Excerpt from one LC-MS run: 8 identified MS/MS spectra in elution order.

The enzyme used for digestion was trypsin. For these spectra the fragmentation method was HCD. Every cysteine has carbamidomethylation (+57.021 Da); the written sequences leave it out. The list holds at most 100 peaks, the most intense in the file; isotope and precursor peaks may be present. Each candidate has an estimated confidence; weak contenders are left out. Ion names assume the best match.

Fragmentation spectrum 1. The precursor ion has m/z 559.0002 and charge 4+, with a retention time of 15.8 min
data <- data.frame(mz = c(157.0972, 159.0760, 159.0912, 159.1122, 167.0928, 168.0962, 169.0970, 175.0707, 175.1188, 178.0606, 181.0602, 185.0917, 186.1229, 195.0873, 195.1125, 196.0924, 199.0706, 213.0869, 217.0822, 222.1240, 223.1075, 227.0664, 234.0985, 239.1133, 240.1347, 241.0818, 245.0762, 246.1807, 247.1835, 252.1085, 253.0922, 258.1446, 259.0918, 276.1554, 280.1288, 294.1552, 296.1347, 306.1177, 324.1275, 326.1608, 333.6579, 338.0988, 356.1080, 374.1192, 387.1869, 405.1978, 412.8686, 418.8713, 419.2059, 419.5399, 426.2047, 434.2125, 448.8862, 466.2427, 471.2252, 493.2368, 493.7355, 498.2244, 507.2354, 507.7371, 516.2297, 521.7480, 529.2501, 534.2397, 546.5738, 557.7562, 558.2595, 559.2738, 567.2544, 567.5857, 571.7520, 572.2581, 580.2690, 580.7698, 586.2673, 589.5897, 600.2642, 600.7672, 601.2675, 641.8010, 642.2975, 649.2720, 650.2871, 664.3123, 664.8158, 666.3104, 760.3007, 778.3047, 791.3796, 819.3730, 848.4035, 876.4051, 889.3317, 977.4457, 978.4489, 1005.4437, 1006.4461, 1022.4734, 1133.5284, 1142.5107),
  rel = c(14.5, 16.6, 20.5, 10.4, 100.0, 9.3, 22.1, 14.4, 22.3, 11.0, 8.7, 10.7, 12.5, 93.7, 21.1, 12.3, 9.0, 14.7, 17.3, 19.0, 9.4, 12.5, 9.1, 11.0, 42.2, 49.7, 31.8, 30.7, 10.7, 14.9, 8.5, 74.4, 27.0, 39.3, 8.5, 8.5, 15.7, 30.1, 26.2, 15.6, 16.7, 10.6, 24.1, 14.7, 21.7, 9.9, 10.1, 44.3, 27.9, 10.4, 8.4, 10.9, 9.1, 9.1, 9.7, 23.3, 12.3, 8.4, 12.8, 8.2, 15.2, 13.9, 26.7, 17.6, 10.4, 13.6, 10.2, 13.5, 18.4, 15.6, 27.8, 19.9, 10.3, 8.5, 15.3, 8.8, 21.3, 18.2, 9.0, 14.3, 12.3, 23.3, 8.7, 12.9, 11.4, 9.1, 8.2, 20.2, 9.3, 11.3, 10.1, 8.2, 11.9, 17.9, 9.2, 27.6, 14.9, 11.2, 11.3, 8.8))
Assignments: 276.1554: y(2) +EK | 405.1978: y(3) +E | 534.2397: y(4) +E | 649.2720: y(5) +D | 778.3047: y(6) +E | 666.3104: b(5) | 333.6579: b(5)++ | 600.2642: b(10)++ | 664.3123: b(11)++ +K | 567.2544: b(14)+++ +QED | 258.1446: y(2)-H2O | 387.1869: y(3)-H2O | 516.2297: y(4)-H2O | 760.3007: y(6)-H2O | 889.3317: y(7)-NH3 | 167.0928: b(3)-H2O++ | 306.1177: int. HGE-H2O | 324.1275: int. HGE | 356.1080: int. EDE-H2O | 374.1192: int. EDE | 159.0912: immonium W | 567.5857: b(14)+++ M+1 | 600.7672: b(10)++ M+1 | 601.2675: b(10)++ M+2 | 664.8158: b(11)++ M+1
Call: RHGEWGPSYEKQEDEEEK
Posterior probability: 0.99
Other possibilities: nothing close
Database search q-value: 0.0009

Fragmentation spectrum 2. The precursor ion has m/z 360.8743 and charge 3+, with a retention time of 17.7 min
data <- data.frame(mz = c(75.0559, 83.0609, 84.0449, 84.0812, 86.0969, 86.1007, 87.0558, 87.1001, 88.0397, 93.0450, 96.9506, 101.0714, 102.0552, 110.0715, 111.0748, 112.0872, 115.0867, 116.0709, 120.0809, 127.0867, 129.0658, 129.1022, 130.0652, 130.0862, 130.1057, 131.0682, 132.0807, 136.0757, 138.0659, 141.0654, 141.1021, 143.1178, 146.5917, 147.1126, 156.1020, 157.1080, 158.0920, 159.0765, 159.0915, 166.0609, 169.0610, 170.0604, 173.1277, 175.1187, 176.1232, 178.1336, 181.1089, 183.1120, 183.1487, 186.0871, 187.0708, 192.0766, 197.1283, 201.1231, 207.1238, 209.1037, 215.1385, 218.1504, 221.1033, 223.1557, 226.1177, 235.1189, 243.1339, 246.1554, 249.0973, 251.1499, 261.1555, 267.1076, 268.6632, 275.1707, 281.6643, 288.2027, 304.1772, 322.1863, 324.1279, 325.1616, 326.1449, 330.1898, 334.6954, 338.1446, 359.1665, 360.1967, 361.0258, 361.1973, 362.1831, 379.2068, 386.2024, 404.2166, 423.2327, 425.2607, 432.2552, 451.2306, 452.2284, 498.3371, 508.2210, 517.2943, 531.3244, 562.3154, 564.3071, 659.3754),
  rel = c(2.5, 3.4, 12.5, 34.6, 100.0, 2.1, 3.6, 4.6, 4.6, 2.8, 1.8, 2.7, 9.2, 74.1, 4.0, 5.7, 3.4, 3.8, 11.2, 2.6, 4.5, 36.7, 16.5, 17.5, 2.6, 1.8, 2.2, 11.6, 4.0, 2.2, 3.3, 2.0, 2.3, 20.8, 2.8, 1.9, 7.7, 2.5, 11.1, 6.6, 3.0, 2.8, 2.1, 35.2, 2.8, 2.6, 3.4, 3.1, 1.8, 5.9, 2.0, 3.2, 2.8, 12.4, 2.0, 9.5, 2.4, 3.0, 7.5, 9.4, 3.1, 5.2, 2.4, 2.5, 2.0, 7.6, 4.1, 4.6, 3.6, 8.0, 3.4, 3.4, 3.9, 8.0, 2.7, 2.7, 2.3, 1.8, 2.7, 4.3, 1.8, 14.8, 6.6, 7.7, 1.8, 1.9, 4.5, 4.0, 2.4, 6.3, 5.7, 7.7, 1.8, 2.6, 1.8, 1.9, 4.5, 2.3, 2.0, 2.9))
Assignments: 147.1126: y(1) +K | 218.1504: y(2) +A | 275.1707: y(3) +G | 404.2166: y(4) +E | 517.2943: y(5) +L | 322.1863: b(3) +LAH | 451.2306: b(4) +E | 226.1177: b(4)++ | 564.3071: b(5) +I | 129.1022: y(1)-H2O | 130.0862: y(1)-NH3 | 201.1231: y(2)-NH3 | 386.2024: y(4)-H2O | 304.1772: b(3)-H2O | 659.3754: b(6)-H2O | 423.2327: b(8)-H2O++ | 338.1446: int. AHE | 84.0449: immonium E-H2O | 84.0812: immonium K-NH3 | 86.0969: immonium L/I | 102.0552: immonium E | 110.0715: immonium H | 87.1001: immonium L/I M+1 | 111.0748: immonium H M+1 | 130.1057: y(1)-H2O M+1
Call: LAHEILEGAK
Posterior probability: 0.99
Other possibilities: nothing close
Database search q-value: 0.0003

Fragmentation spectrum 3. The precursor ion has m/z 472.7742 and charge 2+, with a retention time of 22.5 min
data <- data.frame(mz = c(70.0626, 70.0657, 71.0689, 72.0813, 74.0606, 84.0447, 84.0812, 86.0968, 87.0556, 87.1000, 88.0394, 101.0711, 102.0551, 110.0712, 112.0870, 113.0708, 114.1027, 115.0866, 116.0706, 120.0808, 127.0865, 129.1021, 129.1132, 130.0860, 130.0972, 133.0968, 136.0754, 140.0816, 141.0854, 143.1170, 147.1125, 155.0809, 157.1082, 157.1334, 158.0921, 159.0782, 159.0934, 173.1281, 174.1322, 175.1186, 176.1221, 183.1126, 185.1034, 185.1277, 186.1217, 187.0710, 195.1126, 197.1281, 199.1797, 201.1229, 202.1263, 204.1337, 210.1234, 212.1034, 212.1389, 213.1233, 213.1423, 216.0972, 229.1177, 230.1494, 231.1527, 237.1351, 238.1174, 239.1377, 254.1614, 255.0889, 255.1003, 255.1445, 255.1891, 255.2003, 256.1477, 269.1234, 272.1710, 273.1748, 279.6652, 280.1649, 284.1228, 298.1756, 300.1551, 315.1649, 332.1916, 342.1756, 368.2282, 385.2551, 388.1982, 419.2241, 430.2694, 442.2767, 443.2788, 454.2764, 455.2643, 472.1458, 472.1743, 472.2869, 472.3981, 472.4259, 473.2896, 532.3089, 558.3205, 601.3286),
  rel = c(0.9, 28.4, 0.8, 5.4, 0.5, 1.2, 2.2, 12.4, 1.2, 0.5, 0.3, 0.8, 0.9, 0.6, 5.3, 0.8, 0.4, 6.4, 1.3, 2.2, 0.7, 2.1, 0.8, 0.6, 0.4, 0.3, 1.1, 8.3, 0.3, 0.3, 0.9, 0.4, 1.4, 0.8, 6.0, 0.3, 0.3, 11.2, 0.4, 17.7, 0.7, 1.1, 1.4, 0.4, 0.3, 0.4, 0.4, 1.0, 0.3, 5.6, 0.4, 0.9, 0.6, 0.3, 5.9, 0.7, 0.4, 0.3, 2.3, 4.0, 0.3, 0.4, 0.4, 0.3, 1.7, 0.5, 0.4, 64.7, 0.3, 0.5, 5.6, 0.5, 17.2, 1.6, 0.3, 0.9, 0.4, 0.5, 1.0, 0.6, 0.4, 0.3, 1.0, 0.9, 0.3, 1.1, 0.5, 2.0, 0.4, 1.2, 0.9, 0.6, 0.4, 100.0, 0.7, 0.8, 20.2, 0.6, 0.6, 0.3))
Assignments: 147.1125: y(1) +K | 204.1337: y(2) +G | 332.1916: y(3) +Q | 419.2241: y(4) +S | 532.3089: y(5) +L | 229.1177: b(2) +LD | 300.1551: b(3) +A | 129.1021: y(1)-H2O | 130.0860: y(1)-NH3 | 186.1217: y(2)-H2O | 315.1649: y(3)-NH3 | 201.1229: a(2) | 84.0447: immonium Q-NH3 | 84.0812: immonium K-NH3 | 86.0968: immonium L/I | 88.0394: immonium D | 101.0711: immonium Q | 87.1000: immonium L/I M+1 | 202.1263: a(2) M+1
Call: LDALLSQGK
Posterior probability: 0.90
Other possibilities: nothing close
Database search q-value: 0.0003

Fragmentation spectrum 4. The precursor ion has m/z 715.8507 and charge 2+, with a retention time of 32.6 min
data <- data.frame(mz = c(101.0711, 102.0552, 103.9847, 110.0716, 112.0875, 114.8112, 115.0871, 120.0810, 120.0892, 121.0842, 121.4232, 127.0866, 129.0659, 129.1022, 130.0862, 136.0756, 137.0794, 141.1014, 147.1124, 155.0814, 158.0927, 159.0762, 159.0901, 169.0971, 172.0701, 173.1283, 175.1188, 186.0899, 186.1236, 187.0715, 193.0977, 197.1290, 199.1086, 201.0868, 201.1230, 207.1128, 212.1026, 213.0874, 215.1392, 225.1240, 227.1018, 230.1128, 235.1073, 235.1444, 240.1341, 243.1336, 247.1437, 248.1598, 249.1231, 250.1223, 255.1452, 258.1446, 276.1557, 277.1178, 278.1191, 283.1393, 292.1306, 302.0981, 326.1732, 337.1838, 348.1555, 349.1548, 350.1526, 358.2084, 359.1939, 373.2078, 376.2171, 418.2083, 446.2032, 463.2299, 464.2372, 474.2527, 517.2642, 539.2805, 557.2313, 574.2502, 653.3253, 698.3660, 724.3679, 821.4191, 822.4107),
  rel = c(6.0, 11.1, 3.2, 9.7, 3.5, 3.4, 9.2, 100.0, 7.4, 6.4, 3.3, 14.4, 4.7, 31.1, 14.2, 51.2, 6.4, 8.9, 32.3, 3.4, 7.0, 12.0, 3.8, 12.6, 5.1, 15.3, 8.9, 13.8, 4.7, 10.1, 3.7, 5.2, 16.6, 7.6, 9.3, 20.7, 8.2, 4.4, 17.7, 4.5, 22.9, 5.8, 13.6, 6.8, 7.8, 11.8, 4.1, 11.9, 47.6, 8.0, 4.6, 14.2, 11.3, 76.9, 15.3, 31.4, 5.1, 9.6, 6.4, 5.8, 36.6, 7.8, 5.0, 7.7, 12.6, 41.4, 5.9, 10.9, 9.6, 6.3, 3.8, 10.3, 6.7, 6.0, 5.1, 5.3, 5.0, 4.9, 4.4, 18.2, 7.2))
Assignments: 147.1124: y(1) +K | 248.1598: y(2) +T | 376.2171: y(3) +Q | 539.2805: y(4) +Y | 653.3253: y(5) +N | 724.3679: y(6) +A | 821.4191: y(7) +P | 277.1178: b(2) +FE | 348.1555: b(3) +A | 129.1022: y(1)-H2O | 130.0862: y(1)-NH3 | 358.2084: y(3)-H2O | 359.1939: y(3)-NH3 | 249.1231: a(2) | 141.1014: int. PA-CO | 169.0971: int. PA | 197.1290: int. VP | 201.0868: int. EA | 207.1128: int. AY-CO | 212.1026: int. QT-H2O | 230.1128: int. QT | 235.1073: int. AY | 283.1393: int. PAN | 292.1306: int. YQ | 446.2032: int. PANY | 101.0711: immonium Q | 102.0552: immonium E | 120.0810: immonium F | 136.0756: immonium Y | 121.0842: immonium F M+1 | 137.0794: immonium Y M+1 | 278.1191: b(2) M+1
Call: FEAYVPANYQTK
Posterior probability: 0.99
Other possibilities: nothing close
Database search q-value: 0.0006

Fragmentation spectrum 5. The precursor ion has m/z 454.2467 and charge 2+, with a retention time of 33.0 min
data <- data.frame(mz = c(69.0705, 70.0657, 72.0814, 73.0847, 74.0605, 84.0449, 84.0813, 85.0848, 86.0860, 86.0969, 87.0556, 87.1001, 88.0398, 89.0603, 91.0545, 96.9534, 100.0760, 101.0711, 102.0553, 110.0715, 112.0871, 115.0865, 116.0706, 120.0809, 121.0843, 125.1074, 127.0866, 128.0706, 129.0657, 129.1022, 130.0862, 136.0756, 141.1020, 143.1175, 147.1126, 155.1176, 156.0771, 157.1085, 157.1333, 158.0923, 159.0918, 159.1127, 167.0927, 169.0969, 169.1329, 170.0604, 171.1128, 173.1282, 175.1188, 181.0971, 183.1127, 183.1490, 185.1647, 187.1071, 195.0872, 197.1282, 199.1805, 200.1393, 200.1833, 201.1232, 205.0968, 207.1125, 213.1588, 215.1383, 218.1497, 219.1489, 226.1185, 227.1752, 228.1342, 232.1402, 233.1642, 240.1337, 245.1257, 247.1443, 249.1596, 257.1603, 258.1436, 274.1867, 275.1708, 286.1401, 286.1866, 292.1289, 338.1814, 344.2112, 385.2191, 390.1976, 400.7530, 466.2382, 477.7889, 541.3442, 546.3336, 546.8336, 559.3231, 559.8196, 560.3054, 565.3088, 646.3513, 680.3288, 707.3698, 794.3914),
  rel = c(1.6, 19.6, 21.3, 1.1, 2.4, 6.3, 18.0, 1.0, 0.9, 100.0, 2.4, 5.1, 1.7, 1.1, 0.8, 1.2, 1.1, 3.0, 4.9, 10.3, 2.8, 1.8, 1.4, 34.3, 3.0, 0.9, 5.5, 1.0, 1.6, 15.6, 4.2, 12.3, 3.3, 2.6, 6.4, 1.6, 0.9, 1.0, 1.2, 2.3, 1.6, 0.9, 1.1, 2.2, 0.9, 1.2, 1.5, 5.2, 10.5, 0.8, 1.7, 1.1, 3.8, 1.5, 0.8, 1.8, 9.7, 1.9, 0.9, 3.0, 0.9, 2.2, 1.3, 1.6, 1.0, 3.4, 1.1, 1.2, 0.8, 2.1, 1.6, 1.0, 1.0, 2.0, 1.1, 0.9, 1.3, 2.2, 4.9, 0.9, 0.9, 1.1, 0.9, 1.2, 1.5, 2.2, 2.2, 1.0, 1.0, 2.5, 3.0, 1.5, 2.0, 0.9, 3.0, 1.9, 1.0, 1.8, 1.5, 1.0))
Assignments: 147.1126: y(1) +K | 218.1497: y(2) +A | 275.1708: y(3) +G | 390.1976: y(4) +D | 560.3054: y(6) +GL | 707.3698: y(7) +F | 201.1232: b(2) +LS | 129.1022: y(1)-H2O | 130.0862: y(1)-NH3 | 200.1393: y(2)-H2O | 257.1603: y(3)-H2O | 258.1436: y(3)-NH3 | 183.1127: b(2)-H2O | 173.1282: a(2) | 101.0711: int. GA-CO | 129.0657: int. GA | 143.1175: int. GL-CO | 171.1128: int. GL | 205.0968: int. FG | 286.1401: int. GLD | 292.1289: int. SFG | 84.0813: immonium K-NH3 | 86.0969: immonium L/I | 88.0398: immonium D | 120.0809: immonium F | 85.0848: immonium K-NH3 M+1 | 87.1001: immonium L/I M+1 | 121.0843: immonium F M+1
Call: LSFGLDGAK
Posterior probability: 0.95
Other possibilities: nothing close
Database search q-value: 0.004

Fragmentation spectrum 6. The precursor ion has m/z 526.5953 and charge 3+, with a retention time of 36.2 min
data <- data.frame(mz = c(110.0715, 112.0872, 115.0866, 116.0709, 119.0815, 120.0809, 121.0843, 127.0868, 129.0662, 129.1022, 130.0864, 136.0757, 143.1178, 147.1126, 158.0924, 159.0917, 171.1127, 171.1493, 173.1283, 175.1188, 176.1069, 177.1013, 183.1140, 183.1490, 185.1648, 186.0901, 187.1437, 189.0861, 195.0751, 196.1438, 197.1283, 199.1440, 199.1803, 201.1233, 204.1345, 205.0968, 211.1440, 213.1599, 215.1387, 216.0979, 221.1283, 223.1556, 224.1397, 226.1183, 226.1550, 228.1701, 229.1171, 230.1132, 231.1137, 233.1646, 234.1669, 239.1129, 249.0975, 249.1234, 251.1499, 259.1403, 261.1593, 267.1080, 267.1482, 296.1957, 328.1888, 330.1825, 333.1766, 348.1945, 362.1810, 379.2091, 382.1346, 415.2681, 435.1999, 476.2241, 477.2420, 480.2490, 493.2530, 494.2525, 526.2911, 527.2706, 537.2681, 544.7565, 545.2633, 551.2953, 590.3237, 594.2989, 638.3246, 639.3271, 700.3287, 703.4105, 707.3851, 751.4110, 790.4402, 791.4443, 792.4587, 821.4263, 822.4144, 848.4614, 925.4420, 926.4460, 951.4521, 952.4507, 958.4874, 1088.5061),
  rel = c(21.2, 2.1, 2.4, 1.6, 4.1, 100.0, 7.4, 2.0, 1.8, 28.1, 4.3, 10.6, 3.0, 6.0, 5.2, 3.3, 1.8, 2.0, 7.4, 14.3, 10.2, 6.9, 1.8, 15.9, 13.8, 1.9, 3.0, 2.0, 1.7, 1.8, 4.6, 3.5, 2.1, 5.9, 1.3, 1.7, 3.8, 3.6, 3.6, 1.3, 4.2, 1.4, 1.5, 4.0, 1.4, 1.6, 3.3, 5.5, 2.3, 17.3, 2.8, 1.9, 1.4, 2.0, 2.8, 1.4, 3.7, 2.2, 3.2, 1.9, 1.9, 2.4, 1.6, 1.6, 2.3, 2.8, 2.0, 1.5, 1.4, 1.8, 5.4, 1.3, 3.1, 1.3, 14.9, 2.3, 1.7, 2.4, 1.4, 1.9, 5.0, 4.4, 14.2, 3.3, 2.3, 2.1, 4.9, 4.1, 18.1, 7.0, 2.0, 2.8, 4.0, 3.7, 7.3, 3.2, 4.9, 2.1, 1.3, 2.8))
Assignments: 175.1188: y(1) +R | 379.2091: y(3) +GF | 493.2530: y(4) +N | 594.2989: y(5) +T | 707.3851: y(6) +L | 822.4144: y(7) +D | 951.4521: y(8) +E | 476.2241: y(8)++ | 1088.5061: y(9) +H | 544.7565: y(9)++ | 249.1234: b(2) +FT | 158.0924: y(1)-NH3 | 362.1810: y(3)-NH3 | 231.1137: b(2)-H2O | 221.1283: a(2) | 382.1346: int. HED | 110.0715: immonium H | 112.0872: immonium R-NH3 | 120.0809: immonium F | 121.0843: immonium F M+1 | 494.2525: y(4) M+1 | 545.2633: y(9)++ M+1 | 952.4507: y(8) M+1
Call: FTQLHEDLTNGFR
Posterior probability: 0.99
Other possibilities: nothing close
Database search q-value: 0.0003

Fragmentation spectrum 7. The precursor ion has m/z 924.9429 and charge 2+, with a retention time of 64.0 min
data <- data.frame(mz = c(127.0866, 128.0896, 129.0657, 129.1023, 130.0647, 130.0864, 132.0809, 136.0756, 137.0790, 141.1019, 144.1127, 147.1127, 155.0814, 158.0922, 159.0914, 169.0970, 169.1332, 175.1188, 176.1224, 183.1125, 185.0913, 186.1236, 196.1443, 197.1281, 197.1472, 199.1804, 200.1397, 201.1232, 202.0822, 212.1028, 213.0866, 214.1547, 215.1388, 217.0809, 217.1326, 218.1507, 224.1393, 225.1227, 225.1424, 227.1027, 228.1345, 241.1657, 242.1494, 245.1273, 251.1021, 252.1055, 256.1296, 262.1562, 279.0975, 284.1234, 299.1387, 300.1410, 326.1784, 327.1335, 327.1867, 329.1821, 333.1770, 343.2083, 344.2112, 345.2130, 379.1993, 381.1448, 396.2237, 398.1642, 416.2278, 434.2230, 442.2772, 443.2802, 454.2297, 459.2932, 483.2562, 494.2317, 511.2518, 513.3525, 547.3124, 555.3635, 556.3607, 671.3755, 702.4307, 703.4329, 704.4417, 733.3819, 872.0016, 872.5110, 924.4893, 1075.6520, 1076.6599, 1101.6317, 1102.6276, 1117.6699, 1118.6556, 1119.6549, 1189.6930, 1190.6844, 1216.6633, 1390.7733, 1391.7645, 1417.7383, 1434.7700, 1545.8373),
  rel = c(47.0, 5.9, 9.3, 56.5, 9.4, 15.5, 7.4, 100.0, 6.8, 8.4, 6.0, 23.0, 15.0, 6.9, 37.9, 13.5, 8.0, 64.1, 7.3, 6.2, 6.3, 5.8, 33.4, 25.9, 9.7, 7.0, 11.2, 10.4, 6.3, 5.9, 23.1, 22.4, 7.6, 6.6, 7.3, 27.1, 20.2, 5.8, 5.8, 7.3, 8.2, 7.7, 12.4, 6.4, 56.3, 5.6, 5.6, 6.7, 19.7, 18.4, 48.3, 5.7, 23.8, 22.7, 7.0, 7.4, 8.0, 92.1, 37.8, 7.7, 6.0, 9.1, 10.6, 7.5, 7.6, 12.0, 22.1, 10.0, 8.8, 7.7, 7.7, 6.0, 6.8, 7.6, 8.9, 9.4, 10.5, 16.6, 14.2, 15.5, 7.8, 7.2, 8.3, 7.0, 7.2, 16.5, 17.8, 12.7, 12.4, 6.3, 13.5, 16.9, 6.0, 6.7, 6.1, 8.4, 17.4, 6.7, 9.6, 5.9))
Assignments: 147.1127: y(1) +K | 218.1507: y(2) +A | 333.1770: y(3) +D | 434.2230: y(4) +T | 547.3124: y(5) +L | 733.3819: y(6) +W | 279.0975: b(2) +DY | 129.1023: y(1)-H2O | 130.0864: y(1)-NH3 | 200.1397: y(2)-H2O | 201.1232: y(2)-NH3 | 251.1021: a(2) | 284.1234: int. PGE | 398.1642: int. PGEN | 511.2518: int. PGENL | 136.0756: immonium Y | 159.0914: immonium W | 137.0790: immonium Y M+1 | 252.1055: a(2) M+1
Call: DYAPGENLQQWLTDAK
Posterior probability: 0.90
Other possibilities: nothing close
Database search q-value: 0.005

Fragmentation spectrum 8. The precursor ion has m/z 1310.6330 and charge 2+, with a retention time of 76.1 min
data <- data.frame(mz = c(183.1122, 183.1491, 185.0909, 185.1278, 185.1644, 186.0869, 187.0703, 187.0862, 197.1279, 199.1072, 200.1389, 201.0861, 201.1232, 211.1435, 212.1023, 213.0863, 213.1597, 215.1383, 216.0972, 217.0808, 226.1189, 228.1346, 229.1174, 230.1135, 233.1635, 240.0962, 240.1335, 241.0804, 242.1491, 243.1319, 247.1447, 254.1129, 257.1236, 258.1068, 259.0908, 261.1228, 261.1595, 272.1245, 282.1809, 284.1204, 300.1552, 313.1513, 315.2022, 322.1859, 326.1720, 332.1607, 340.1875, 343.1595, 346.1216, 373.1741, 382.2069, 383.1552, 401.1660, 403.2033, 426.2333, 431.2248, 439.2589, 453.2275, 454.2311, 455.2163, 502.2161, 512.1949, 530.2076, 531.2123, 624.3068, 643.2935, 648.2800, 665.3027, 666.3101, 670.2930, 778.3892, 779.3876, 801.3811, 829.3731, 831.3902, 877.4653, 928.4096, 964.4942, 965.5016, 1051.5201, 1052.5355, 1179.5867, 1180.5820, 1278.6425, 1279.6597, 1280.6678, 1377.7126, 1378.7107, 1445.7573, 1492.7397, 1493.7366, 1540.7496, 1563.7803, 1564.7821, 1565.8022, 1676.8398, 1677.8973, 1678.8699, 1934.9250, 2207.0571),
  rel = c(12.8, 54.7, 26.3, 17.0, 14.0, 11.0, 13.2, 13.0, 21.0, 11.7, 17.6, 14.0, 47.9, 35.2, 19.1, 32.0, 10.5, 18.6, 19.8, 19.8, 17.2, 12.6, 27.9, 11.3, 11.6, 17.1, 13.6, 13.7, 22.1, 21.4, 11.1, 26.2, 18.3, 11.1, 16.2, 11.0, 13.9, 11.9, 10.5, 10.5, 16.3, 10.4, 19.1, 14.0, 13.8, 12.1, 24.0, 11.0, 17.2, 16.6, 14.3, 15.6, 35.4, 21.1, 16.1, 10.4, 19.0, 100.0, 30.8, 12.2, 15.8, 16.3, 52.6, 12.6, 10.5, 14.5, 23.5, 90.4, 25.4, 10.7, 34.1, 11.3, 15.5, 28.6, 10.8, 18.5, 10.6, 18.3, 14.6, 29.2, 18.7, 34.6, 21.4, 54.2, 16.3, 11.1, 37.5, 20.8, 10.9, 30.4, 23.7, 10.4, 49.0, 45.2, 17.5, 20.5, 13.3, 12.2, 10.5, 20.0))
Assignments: 322.1859: y(2) +FR | 453.2275: y(3) +M | 665.3027: y(5) +PD | 778.3892: y(6) +L | 877.4653: y(7) +V | 964.4942: y(8) +S | 1051.5201: y(9) +S | 1179.5867: y(10) +Q | 1278.6425: y(11) +V | 1377.7126: y(12) +V | 1492.7397: y(13) +D | 1563.7803: y(14) +A | 1676.8398: y(15) +I | 1934.9250: y(17) +EE | 229.1174: b(2) +DI | 648.2800: y(5)-NH3 | 201.1232: a(2) | 254.1129: int. PSS-H2O | 272.1245: int. PSS | 300.1552: int. IAD | 326.1720: int. LPD | 346.1216: int. SEE | 401.1660: int. PSSE | 530.2076: int. PSSEE | 643.2935: int. PSSEEI | 454.2311: y(3) M+1 | 531.2123: int. PSSEE M+1 | 666.3101: y(5) M+1 | 779.3876: y(6) M+1 | 965.5016: y(8) M+1 | 1180.5820: y(10) M+1 | 1378.7107: y(12) M+1 | 1493.7366: y(13) M+1 | 1564.7821: y(14) M+1
Call: DIWPSSEEIADVVQSSVLPDMFR
Posterior probability: 0.99
Other possibilities: nothing close
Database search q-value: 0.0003